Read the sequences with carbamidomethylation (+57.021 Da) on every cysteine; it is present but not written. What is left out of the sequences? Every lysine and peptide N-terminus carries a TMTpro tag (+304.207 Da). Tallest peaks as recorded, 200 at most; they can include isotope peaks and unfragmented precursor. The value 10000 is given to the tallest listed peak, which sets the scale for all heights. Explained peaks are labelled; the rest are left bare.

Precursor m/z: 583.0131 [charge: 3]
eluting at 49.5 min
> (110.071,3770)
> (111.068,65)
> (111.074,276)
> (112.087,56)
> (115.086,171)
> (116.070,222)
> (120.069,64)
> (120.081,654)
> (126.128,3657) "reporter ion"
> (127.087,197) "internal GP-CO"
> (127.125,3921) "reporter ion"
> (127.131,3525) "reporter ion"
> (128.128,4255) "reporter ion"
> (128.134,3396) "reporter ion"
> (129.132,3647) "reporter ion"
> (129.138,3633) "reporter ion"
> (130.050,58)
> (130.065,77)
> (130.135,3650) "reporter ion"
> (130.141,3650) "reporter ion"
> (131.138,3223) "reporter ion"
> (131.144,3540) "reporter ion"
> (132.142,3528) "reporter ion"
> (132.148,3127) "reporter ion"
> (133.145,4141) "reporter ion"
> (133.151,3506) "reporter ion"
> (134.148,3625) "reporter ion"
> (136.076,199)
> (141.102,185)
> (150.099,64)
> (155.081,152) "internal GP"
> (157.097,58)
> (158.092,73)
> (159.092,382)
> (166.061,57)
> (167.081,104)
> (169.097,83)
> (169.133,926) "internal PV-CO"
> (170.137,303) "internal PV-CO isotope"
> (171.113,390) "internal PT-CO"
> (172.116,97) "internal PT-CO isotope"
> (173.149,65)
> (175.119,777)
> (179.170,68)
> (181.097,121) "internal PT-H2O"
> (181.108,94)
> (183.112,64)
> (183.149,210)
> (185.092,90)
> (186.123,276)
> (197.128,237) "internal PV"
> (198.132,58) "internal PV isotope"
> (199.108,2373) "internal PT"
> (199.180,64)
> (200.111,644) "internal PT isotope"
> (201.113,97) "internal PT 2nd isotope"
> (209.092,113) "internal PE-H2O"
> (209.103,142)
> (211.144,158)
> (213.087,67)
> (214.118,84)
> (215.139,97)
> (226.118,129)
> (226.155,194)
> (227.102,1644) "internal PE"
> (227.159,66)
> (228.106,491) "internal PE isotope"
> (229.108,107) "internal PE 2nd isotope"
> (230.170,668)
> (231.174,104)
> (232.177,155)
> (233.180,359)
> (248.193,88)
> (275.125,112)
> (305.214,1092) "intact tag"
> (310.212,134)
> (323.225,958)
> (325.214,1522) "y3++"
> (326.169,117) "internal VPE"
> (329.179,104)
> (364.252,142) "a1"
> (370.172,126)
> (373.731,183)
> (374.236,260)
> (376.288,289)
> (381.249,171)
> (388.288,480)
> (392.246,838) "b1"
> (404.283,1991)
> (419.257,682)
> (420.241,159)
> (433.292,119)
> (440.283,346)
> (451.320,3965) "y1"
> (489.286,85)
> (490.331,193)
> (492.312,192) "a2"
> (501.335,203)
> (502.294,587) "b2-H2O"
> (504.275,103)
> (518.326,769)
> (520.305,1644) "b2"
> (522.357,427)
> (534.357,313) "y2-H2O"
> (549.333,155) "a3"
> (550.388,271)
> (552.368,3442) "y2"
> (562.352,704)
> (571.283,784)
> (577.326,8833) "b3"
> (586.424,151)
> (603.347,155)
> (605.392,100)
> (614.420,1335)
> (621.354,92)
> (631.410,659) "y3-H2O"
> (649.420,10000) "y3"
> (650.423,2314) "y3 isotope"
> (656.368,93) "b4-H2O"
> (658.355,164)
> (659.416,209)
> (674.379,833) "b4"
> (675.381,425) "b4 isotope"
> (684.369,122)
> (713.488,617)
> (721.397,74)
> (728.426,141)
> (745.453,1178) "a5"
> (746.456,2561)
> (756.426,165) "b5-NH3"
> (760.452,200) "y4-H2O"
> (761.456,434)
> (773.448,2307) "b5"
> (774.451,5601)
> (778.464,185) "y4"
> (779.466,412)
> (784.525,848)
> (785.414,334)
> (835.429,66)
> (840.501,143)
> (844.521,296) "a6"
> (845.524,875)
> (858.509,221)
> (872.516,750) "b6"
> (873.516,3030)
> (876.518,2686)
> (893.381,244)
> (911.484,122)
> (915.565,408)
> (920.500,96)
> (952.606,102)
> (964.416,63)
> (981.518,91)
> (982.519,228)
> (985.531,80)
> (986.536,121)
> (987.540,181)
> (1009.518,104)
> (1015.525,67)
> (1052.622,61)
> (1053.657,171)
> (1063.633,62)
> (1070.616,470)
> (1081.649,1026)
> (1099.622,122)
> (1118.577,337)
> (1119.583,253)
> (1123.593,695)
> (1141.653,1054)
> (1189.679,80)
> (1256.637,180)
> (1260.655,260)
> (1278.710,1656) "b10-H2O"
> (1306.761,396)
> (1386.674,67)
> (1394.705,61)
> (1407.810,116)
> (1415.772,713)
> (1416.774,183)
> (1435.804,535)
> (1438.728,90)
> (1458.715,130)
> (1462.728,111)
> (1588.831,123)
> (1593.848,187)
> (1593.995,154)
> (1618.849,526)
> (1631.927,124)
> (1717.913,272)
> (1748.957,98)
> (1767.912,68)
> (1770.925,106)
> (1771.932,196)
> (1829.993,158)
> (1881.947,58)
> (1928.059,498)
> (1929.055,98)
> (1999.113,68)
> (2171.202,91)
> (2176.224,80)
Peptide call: SQGPVVPEPTK (99%)
PTMs: only the fixed ones
Chemical formula: C66[13C]14H133N15[15N]4O23
Error: +0.1 ppm
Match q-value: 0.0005
Species: Rattus norvegicus
Neutral mass: 1746.017 Da

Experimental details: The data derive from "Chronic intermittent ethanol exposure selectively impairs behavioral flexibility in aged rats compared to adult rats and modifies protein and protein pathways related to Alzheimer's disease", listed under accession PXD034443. The sample derives from Rattus norvegicus. Sample details: material: hippocampus; time: young adult (8 weeks old at start); tmt mix: ethanol gavage and water gavage rats; fraction: 24. Enzyme used for proteolysis: trypsin. Acquisition instrument: Q Exactive HF.